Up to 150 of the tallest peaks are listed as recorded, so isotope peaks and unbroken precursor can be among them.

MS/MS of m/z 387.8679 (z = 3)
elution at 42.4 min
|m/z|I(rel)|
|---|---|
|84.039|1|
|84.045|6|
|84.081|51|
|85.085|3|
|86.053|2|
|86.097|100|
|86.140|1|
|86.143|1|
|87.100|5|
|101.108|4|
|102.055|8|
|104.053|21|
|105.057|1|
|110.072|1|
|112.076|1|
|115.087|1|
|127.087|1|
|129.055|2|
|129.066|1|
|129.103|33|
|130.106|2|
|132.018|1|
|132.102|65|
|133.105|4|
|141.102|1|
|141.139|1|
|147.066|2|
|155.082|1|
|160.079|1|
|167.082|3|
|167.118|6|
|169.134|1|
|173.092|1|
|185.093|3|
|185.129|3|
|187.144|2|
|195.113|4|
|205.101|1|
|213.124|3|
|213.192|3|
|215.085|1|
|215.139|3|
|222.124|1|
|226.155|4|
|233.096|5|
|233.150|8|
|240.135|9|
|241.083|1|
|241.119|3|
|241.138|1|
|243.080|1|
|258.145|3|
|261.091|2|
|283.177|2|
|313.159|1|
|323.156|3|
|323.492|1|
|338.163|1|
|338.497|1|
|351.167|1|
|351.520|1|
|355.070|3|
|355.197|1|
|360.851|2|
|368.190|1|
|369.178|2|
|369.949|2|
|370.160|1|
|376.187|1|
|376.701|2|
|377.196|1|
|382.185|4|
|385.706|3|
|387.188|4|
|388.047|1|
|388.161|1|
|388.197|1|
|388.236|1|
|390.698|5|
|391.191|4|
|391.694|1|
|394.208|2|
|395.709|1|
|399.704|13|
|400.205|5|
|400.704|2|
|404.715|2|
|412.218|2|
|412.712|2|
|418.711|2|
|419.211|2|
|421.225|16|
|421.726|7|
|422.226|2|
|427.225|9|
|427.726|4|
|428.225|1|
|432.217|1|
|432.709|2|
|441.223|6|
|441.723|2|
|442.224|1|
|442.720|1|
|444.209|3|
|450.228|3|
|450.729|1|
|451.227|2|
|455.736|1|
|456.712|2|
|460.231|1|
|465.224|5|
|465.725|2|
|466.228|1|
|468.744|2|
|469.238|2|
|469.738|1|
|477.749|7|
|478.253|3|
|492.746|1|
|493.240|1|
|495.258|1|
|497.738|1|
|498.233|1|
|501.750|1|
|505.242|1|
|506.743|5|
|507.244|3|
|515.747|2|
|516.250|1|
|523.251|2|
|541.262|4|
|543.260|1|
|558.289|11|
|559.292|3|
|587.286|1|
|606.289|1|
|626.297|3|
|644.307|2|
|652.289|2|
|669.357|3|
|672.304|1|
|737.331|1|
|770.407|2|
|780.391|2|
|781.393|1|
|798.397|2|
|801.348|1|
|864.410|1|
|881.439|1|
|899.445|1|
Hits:
- KEEGPKEMTL, probability 99%
Modifications: none
Molecular formula: C49H84N12O18S
Calculated mass: 1160.5747 Da
Error: +6.1 ppm
Explained intensity: 62%
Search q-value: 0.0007
Protein's organism: Homo sapiens
Neutral mass: 1160.582 Da
Annotation: 132.102 y1 | 233.150 y2 | 258.145 b2 | 444.209 b4 | 541.262 b5 | 669.357 b6 | 798.397 b7 | 399.704 b7++ | 465.224 b8++ | 515.747 b9++ | 215.139 y2-H2O | 240.135 b2-H2O | 241.119 b2-NH3 | 369.178 b3-H2O | 370.160 b3-NH3 | 185.093 b3-H2O++ | 523.251 b5-H2O | 780.391 b7-H2O | 390.698 b7-H2O++ | 391.191 b7-NH3++ | 456.712 b8-NH3++ | 506.743 b9-H2O++ | 101.108 a1 | 770.407 a7 | 127.087 internal GP-CO | 155.082 internal GP | 205.101 internal MT-CO | 215.085 internal MT-H2O | 226.155 internal PK | 233.096 internal MT | 243.080 internal EM-H2O | 261.091 internal EM | 283.177 internal GPK | 355.197 internal PKE | 412.218 internal EGPK | 587.286 internal PKEMT | 84.045 imm E-H2O | 84.081 imm K-NH3 | 86.097 imm L/I | 102.055 imm E | 104.053 imm M | 85.085 imm K-NH3 13C | 87.100 imm L/I 13C | 105.057 imm M 13C | 133.105 y1 13C | 241.138 b2-H2O 13C | 391.694 b7-NH3++ 13C | 400.205 b7++ 13C | 400.704 b7++ 13C2 | 465.725 b8++ 13C | 466.228 b8++ 13C2 | 507.244 b9-H2O++ 13C | 516.250 b9++ 13C | 781.393 b7-H2O 13C

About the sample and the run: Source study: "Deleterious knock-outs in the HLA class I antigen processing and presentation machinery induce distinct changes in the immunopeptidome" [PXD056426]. The specimen is from Homo sapiens. The analysis was done without digesting the sample with a protease. Instrument = Q Exactive HF; fragmentation = HCD.